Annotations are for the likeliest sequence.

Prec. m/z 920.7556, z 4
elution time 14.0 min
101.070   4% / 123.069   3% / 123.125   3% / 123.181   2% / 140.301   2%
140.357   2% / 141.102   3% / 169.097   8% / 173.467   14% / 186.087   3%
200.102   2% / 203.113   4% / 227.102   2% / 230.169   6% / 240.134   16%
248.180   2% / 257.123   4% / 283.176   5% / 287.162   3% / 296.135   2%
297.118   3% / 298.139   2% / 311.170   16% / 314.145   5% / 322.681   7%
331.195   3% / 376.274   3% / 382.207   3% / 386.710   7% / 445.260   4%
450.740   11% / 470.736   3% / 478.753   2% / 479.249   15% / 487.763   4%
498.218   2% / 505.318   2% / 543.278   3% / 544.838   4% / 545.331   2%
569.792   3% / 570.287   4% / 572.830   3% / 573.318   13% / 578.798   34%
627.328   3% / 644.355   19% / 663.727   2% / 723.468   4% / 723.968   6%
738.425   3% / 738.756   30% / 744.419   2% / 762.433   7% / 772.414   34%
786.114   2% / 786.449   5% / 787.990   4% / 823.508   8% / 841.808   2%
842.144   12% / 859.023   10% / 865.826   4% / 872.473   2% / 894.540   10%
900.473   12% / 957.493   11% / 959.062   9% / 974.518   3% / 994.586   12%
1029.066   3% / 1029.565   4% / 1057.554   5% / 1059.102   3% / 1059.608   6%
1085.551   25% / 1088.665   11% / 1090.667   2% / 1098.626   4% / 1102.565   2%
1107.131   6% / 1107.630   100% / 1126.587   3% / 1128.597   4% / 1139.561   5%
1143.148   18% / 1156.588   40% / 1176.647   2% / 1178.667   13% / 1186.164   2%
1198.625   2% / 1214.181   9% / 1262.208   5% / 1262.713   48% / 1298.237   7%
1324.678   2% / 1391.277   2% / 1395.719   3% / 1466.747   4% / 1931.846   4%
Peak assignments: imm Q at 101.070 | AP-CO internal at 141.102 | AP internal at 169.097 | QG internal at 186.087 | QA internal at 200.102 | PQ(+0.98) internal at 227.102 | cleaved tag at 230.169 | APA internal at 240.134 | QQ internal at 257.123 | APQ(+0.98) internal at 298.139 | APAA internal at 311.170 | QQG internal at 314.145 | y1+ at 376.274 | b2+ at 445.260 | PQ(+0.98)AEA internal at 498.218 | y2+ at 505.318 | y5++ at 544.838 | b3+ at 573.318 | b4-NH3+ at 627.328 | b4+ at 644.355 | y6++ at 723.468 | y6++ iso1 at 723.968 | y14+++ at 738.756 | a5+ at 744.419 | y15+++ at 762.433 | b5+ at 772.414 | y16+++ at 786.114 | y7++ at 787.990 | y8++ at 823.508 | y18+++ at 842.144 | y9++ at 859.023 | y19+++ at 865.826 | a6+ at 872.473 | y10++ at 894.540 | b6+ at 900.473 | b7+ at 957.493 | y11++ at 959.062 | y12++ at 994.586 | a8+ at 1057.554 | y13++ at 1059.102 | y13++ iso1 at 1059.608 | b8+ at 1085.551 | y5+ at 1088.665 | y14-H2O++ at 1098.626 | y14++ at 1107.630 | a9+ at 1128.597 | b9-NH3+ at 1139.561 | y15++ at 1143.148 | b9+ at 1156.588 | y16++ at 1178.667 | y17++ at 1214.181 | y18++ at 1262.713 | y19++ at 1298.237 | b11+ at 1324.678 | b12+ at 1395.719 | b13+ at 1466.747
Best match: (+229.16)-SQQAQQGQAPAAAPQ(+0.98)AEAAAEK(+229.16)PK(+229.16)EEK(+229.16), probability 98%
Mods: a TMT 6/10/11-plex tag on the N-terminus, deamidation on Q15, a TMT 6/10/11-plex tag on K22, a TMT 6/10/11-plex tag on K24 and a TMT 6/10/11-plex tag on K27
Molecular formula: C147[13C]16H267N39[15N]4O52
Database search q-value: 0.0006
Precursor neutral mass: 3678.993 Da
Order taken from the database: S1-Q2, P23-E25

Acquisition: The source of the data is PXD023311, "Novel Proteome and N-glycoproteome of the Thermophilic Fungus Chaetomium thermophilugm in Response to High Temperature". The biological source of the sample is Thermochaetoides thermophila. Conditions of this sample: strain: CGMCC 3.17990; material: mycelium; medium: CCM medium; time: 3 days growth; temperature: 30, 50 and 55 °C mixed in one TMT set; fraction: 7. The protease used was trypsin. Spectra were recorded on Q Exactive Plus using HCD fragmentation.